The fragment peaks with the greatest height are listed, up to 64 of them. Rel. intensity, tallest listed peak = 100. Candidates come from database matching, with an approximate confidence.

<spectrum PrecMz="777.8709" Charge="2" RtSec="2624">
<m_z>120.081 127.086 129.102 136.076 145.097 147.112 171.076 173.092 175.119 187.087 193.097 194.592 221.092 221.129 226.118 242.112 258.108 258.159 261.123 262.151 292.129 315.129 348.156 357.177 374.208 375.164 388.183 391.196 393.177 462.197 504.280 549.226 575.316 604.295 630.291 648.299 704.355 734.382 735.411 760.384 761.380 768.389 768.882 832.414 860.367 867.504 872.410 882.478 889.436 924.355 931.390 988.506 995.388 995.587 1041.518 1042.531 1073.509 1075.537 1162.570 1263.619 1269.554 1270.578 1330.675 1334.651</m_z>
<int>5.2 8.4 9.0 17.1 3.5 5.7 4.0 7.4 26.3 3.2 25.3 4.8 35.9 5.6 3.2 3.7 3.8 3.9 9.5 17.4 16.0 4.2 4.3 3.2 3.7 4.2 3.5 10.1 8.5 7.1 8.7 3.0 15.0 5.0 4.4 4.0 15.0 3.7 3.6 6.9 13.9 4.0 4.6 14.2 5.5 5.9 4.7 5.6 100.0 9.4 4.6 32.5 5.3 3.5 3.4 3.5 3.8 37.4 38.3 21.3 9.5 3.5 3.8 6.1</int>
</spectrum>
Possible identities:
1) GYATSSVGQEALESR, probability 0.99
Mods: none
Formula: C64H103N19O26
Theoretical neutral mass: 1553.7322 Da
Bonds covered: 13 of 14
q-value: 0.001
Precursor neutral mass: 1553.727 Da
Peptide ends: one end was not made by the enzyme
Order taken from the database: G1-Y2
Assigned peaks:
m/z 136.076: imm. Y
m/z 145.097: internal AT-CO
m/z 173.092: internal AT
m/z 175.119: y1
m/z 193.097: a2
m/z 221.092: b2
m/z 258.108: internal QE
m/z 262.151: y2
m/z 292.129: b3
m/z 315.129: internal GQE
m/z 375.164: b4-H2O
m/z 391.196: y3
m/z 393.177: b4
m/z 462.197: b5-H2O
m/z 504.280: y4
m/z 549.226: b6-H2O
m/z 575.316: y5
m/z 648.299: b7-H2O
m/z 704.355: y6
m/z 832.414: y7
m/z 872.410: y8-NH3
m/z 889.436: y8
m/z 988.506: y9
m/z 1075.537: y10
m/z 1162.570: y11
m/z 1263.619: y12
m/z 1334.651: y13

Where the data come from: Species: Maribacter sp. MAR_2009_72. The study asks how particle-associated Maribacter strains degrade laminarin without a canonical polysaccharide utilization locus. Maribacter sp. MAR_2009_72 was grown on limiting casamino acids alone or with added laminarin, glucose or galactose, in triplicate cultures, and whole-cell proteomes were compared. The sample: strain: MAR_2009_72 (DSM 29384); material: cells; medium: HaHa_100V with 0.3 g/L casamino acids; treatment: galactose; dose: 2 g/L; time: harvest at OD600 0.25. enzyme=trypsin. How were the spectra acquired? On Q Exactive HF, using HCD.